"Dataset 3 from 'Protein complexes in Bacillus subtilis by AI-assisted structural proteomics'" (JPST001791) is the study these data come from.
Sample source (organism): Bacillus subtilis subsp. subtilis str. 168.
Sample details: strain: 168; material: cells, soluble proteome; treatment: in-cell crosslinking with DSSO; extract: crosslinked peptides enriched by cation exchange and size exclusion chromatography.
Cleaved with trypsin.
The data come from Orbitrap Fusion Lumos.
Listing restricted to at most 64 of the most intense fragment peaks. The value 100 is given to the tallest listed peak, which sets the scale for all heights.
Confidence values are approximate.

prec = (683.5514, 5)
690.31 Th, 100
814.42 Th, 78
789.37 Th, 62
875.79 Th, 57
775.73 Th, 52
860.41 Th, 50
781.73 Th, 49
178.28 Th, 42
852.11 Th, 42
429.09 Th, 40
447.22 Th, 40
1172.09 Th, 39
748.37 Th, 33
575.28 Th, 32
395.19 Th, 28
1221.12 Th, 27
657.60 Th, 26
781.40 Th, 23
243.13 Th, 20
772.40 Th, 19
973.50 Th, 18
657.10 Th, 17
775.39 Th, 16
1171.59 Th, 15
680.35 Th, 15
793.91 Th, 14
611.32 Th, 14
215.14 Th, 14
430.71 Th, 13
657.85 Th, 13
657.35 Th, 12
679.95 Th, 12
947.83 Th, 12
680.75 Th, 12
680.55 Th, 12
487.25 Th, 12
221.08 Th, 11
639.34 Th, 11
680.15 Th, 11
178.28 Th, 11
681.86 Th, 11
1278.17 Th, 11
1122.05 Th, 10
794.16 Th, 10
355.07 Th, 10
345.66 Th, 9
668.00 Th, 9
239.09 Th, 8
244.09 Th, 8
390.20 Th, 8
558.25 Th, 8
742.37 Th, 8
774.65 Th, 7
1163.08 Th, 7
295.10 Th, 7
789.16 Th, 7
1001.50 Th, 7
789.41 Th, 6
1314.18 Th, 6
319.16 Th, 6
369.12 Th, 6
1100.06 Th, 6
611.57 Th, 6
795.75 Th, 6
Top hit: IELGEIEHQLQTHDRVQESVVLAVDQGAGDK
Posterior probability: 0.90
PTMs: none
Formula: C145H237N43O52
Calculated mass: 3412.7223 Da
Precursor mass error: -0.5 ppm
Cleavages seen: 11 of 30
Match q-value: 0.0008
Source protein: Surfactin synthase subunit 1 (srfAA, P27206)
Location: 1912-1942
Species: Bacillus subtilis
Neutral mass: 3412.721 Da
Peak identities: 319.16 y3, 390.20 y4, 447.22 y5, 575.28 y6, 690.31 y7, 345.66 y7 2+, 789.37 y8, 395.19 y8 2+, 860.41 y9, 430.71 y9 2+, 973.50 y10, 487.25 y10 2+, 243.13 b2, 1122.05 b19 2+, 748.37 b19 3+, 1171.59 b20 2+, 781.40 b20 3+, 1221.12 b21 2+, 814.42 b21 3+, 852.11 b22 3+, 875.79 b23 3+, 558.25 y6-NH3, 1163.08 b20-NH3 2+, 215.14 a2, 679.95 prec-H2O 5+, 680.15 prec-NH3 5+, 244.09 int(DQ), 680.35 prec-NH3 5+ 13C, 680.55 prec-NH3 5+ 13C2, 680.75 prec-NH3 5+ 13C3, 781.73 b20 3+ 13C, 1172.09 b20 2+ 13C